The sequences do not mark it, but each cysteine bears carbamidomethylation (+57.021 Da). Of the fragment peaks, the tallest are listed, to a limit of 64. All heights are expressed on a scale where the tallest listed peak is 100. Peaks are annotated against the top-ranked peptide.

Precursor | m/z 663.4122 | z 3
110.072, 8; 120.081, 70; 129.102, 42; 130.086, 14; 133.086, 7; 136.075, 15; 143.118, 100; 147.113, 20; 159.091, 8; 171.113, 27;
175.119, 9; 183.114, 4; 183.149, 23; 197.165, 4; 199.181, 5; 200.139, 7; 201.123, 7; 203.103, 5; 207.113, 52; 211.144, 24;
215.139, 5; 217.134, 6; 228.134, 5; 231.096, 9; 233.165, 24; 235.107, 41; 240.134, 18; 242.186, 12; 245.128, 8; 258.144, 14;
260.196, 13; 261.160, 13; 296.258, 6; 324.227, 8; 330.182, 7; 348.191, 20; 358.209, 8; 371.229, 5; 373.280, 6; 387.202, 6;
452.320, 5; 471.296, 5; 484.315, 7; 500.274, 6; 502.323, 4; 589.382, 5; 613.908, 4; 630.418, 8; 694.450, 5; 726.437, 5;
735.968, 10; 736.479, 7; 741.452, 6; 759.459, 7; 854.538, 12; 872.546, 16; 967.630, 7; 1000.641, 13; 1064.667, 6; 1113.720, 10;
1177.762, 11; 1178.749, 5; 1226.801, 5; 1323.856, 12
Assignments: 147.113 is y(1), 260.196 is y(2), 373.280 is y(3), 502.323 is y(4), 630.418 is y(5), 759.459 is y(6), 872.546 is y(7), 1000.641 is y(8), 1113.720 is y(9), 1226.801 is y(10), 613.908 is y(10)^2+, 1323.856 is y(11), 735.968 is y(12)^2+, 171.113 is b(2), 258.144 is b(3), 129.102 is y(1)-H2O, 130.086 is y(1)-NH3, 242.186 is y(2)-H2O, 484.315 is y(4)-H2O, 741.452 is y(6)-H2O, 371.229 is y(6)-H2O^2+, 854.538 is y(7)-H2O, 240.134 is b(3)-H2O, 387.202 is b(4)-H2O, 143.118 is a(2), 183.114 is internal LS-H2O, 183.149 is internal PL-CO, 201.123 is internal LS, 207.113 is internal SF-CO, 211.144 is internal PL, 217.134 is internal FP-CO, 233.165 is internal FL-CO, 235.107 is internal SF, 245.128 is internal FP, 261.160 is internal FL, 324.227 is internal PLL, 330.182 is internal LSF-H2O, 348.191 is internal LSF, 358.209 is internal LFP, 452.320 is internal PLLK, 471.296 is internal LFPL, 500.274 is internal LEKE, 694.450 is internal PLLKLE, 120.081 is imm. F
Proposed sequence: GLSFLFPLLKLEKELLK [very strong]
Modified residues: none | Elemental formula: C98H162N20O23 | Mass error: +1.3 ppm | Protein's organism: Homo sapiens | Observed mass: 1987.215 Da | Residues the ladder does not order: G1-L2, F4-L5

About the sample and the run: Sample origin: Homo sapiens. Recorded for this sample: material: fibroblast cells; treatment: interleukin 1-beta; extract: nuclear protein fraction; method: data-dependent LC-MS/MS, Q Exactive, label-free. Cleaved with trypsin. Fragmentation method: HCD.